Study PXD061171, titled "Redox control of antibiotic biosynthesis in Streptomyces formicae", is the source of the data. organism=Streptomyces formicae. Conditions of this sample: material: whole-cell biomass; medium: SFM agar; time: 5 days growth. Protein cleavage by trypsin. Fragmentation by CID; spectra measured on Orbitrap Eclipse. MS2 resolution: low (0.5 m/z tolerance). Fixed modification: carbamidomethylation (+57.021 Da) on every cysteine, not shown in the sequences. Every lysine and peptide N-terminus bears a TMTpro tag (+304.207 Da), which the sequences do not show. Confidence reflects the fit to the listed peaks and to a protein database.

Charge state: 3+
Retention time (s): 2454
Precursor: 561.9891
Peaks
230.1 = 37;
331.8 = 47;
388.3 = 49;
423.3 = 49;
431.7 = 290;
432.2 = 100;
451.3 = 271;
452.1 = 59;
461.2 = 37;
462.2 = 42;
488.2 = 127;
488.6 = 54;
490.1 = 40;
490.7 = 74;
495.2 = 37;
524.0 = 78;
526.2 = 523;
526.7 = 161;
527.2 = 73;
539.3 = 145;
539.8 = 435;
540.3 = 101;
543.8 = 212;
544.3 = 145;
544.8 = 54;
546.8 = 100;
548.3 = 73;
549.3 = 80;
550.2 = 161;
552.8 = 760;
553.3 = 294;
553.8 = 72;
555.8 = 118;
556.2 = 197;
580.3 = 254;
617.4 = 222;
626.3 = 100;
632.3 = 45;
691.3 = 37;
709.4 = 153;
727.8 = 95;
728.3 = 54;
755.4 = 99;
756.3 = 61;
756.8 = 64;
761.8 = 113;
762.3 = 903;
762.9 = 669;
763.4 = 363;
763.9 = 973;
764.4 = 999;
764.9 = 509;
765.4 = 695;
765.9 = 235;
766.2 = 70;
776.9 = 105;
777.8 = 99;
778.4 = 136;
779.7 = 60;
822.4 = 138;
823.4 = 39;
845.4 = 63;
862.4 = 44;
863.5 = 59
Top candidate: RSNAELEEK 99%
Mods: only the fixed ones | Formula: C59[13C]14H124N16[15N]4O24 | Theoretical neutral mass: 1682.9448 Da | Mass error: +0.4 ppm | Explained intensity: 24% | Bonds covered: 7 of 8 | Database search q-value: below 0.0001 | Source protein: Circadian input-output histidine kinase CikA (KY5_2675, A0A291Q895) | Residues: 956-964 | Protein's organism: Streptomyces formicae | Precursor neutral mass: 1682.945 Da | Order taken from the database: A4-E5
Fragment matches:
ion	m/z
b7²⁺	552.8
b5²⁺	431.7
y1	451.3
y2	580.3
b8²⁺	617.4
b7-H2O²⁺	543.8
parent-H2O³⁺	556.2
y3	709.4
y4	822.4
b6²⁺	488.2
b2	548.3
y1 13C	452.1
b3²⁺	331.8
b5	862.4
y4 13C	823.4
y3-H2O	691.3
b1	461.2